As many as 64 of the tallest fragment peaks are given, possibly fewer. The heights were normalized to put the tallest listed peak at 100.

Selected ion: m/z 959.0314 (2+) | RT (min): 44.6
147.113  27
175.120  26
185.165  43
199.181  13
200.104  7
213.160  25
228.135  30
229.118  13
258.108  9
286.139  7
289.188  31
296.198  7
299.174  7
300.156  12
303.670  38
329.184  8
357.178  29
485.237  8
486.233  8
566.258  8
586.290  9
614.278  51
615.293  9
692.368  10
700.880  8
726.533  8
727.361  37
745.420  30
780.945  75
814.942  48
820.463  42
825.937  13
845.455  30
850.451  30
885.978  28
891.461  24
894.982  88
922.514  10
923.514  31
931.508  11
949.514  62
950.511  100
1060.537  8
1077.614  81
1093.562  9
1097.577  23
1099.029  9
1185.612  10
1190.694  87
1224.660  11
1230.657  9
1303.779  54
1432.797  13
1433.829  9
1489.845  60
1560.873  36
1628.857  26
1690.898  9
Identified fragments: 147.11 (y1+ +K), 289.19 (y3+ +AA), 820.46 (y7+), 949.51 (y8+ +E), 1077.61 (y9+ +K), 1190.69 (y10+ +L), 1303.78 (y11+ +I), 1432.80 (y12+ +E), 1489.85 (y13+ +G), 745.42 (y13++), 1560.87 (y14+ +A), 780.95 (y14++), 845.46 (y15++ +E), 894.98 (y16++ +V), 923.51 (y17++ +G), 228.14 (b3+ +AGV), 357.18 (b4+ +E), 485.24 (b6+ +AG), 614.28 (b7+ +E), 727.36 (b8+ +I), 1097.58 (b11+ +LKE), 700.88 (b13++ +FR), 1628.86 (b15+ +ID), 814.94 (b15++), 850.45 (b16++ +A), 885.98 (b17++ +A), 931.51 (y8-H2O+), 692.37 (b13-NH3++), 329.18 (a4+), 950.51 (precursor-NH3++), 229.12 (internal VE), 258.11 (internal EAG), 286.14 (internal GVE), 300.16 (internal VEA)
Proposed peptide: AGVEAGEILKEFRIDAAK (99%)
Modified residues: none; Chemical formula: C85H141N23O27; Matched intensity: 79%; Bonds covered: 15 of 17; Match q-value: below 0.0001; Measured neutral mass: 1916.048 Da; Residues whose order the peaks leave open: F12-R13, I14-D15

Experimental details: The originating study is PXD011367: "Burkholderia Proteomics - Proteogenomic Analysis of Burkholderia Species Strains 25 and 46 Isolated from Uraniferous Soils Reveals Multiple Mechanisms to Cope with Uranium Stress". The sample was sourced from Burkholderia sp. H5.7(2011). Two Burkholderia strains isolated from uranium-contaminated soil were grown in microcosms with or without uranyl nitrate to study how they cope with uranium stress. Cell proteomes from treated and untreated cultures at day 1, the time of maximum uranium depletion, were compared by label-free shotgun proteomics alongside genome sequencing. The sample: strain: SRS-46; genome: SAMN08567954; material: cells; treatment: untreated (no uranium); dose: 0 µM uranium; time: 1 day; medium: 4 M medium with 0.04% yeast extract. Proteolysis: trypsin. Acquisition instrument: Q Exactive.